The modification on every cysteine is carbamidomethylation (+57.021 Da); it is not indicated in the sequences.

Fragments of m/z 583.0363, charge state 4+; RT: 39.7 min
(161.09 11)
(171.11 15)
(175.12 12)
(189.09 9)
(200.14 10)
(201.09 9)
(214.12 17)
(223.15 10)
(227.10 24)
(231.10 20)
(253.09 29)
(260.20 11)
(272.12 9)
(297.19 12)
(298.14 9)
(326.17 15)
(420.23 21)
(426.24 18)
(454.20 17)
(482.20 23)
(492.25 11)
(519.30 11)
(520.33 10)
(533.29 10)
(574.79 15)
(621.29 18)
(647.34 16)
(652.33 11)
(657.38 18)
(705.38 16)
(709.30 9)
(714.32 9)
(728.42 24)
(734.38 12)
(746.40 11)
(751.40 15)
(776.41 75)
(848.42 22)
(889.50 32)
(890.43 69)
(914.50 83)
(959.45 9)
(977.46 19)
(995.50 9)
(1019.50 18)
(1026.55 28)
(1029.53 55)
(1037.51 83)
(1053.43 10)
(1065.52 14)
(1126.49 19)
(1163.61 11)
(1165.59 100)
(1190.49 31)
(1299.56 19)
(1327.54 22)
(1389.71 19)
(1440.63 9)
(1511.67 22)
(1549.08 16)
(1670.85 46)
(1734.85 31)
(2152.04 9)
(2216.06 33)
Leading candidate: IGSAEHPM(ox)TPEHHIAWVCLK (confidence 0.99)
PTMs: oxidation on M8
Formula: C103H157N29O29S2
Theoretical neutral mass: 2328.1143 Da
Precursor mass error: +0.8 ppm
Share of listed intensity explained: 26%
Backbone bonds with an ion: 12 of 19
Observed mass: 2328.116 Da
Residues the ladder does not order: S3-H6, P7-T9, P10-E11, L19-K20
Fragment matches:
y(2)	260.20
y(3)	420.23
y(4)	519.30
y(5)	705.38
y(6)	776.41
y(7)	889.50
y(8)	1026.55
y(9)	1163.61
y(11)	1389.71
y(14)	1734.85
y(19)	2216.06
b(2)	171.11
b(13)	1440.63
y(14)-CH4SO	1670.85
y(19)-CH4SO	2152.04
internal-PM(ox)TPEH	709.30
Looks chimeric with: HDWAHVVFR (2+), giving y(1) 175.12, b(2) 253.09, y(4) 520.33, y(5) 657.38, y(6) 728.42, y(7) 914.50, y(8) 1029.53

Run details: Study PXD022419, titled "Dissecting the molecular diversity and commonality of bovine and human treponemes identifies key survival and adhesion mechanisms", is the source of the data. The sample: organism: Treponema phagedenis; material: cell pellet. enzyme=trypsin. Instrument = Q Exactive.